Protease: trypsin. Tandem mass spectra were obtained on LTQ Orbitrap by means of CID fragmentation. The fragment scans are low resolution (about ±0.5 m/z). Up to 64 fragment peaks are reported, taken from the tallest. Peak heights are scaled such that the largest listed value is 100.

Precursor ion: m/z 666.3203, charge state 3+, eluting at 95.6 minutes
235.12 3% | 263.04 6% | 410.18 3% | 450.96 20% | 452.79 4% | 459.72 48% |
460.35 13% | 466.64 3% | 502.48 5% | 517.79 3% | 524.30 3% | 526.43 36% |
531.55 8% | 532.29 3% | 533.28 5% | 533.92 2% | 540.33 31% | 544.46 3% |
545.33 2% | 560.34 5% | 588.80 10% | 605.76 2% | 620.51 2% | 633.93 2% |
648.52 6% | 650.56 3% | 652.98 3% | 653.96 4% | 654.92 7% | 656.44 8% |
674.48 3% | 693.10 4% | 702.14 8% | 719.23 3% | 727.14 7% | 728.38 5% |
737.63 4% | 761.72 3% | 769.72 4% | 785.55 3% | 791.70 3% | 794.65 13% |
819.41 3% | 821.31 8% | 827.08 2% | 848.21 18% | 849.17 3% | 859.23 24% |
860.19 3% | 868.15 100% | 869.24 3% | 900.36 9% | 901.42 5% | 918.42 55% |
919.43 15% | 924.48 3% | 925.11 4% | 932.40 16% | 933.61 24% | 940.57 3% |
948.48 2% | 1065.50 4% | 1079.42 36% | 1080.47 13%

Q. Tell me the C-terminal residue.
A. The residue is lysine (K).

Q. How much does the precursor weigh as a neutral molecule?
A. It comes to 1995.939 Da, via (m/z − 1.00728) × 3.

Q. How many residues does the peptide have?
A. Peptide length = 17 residues.

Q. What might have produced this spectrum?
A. {"MMFNASHIFPFNTPNTK": "almost certain, 99%"}

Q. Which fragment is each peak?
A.
235.12: a2
263.04: b2
450.96: y8-18(2+)
459.72: y8(2+)
466.64: b8(2+)
533.28: y9(2+)
540.33: b9(2+)
560.34: y5
588.80: b10(2+)
702.14: y12(2+)
794.65: y14(2+)
819.41: b7
821.31: y7
859.23: y15-18(2+) or y15-17(2+)
868.15: y15(2+)
918.42: y8
919.43: y8 13C
932.40: b8
933.61: y16(2+)
1065.50: y9
1079.42: b9
1080.47: b9 13C

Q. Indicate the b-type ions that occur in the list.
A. b2, b7, b8, b9 and b10.

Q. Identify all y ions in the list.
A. y5, y7, y8, y9, y12, y14, y15 and y16.

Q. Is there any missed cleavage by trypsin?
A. The peptide contains none.